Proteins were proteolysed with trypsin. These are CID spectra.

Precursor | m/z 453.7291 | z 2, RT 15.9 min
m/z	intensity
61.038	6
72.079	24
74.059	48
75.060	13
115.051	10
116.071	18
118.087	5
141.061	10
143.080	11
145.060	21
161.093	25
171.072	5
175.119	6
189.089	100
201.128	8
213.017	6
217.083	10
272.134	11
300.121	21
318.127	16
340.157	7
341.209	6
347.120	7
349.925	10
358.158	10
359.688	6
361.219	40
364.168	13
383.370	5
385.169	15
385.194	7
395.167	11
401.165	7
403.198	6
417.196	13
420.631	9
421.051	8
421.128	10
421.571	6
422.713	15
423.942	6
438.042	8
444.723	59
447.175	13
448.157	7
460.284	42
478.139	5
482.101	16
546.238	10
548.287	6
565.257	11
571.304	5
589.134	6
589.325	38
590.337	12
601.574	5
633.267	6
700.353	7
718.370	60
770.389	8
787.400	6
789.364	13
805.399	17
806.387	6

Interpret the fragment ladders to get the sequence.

The precursor at m/z 453.7291, charge 2+, has a neutral mass of 905.444 Da.

With water plus a proton (19.018) as the starting point, the y ladder from the C-terminus reads:
y1 118.087: +99.069 = V
y3 361.219: +243.132 = tentatively D + K, or R + S, order unknown
y4 460.284: +99.065 = V
y5 589.325: +129.041 = E
y6 718.370: +129.045 = E
y7 805.399: +87.029 = S
Whole peptide (MH+) minus the last y ion: 101.05 = T

b ladder as read from the N-terminus, with a proton (1.007) as the base:
b2 189.089: +188.082 = tentatively G + M, or S + T, order unknown
b3 318.127: +129.038 = E
b4 447.175: +129.048 = E
b5 546.238: +99.063 = V
b6 633.267: +87.029 = S
b7 789.364: +156.097 = R
Last b ion to whole peptide (MH+, less water): 99.08 = V

Answer: the peptide is TSEEVSRV, with calculated mass 905.445 Da.

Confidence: almost certain, 99%
Fragment ions: y1 at 118.087, y3 at 361.219, y4 at 460.284, y5 at 589.325, y6 at 718.370, y6^2 at 359.688, y7 at 805.399, y7^2 at 403.198, b2 at 189.089, b3 at 318.127, b4 at 447.175, b5 at 546.238, b6 at 633.267, b7 at 789.364, y6-H2O at 700.353, y7-H2O at 787.400, b2-H2O at 171.072, b3-H2O at 300.121, a1 at 74.059, a2 at 161.093, p-H2O^2 at 444.723, internal EEV at 358.158, imm. V at 72.079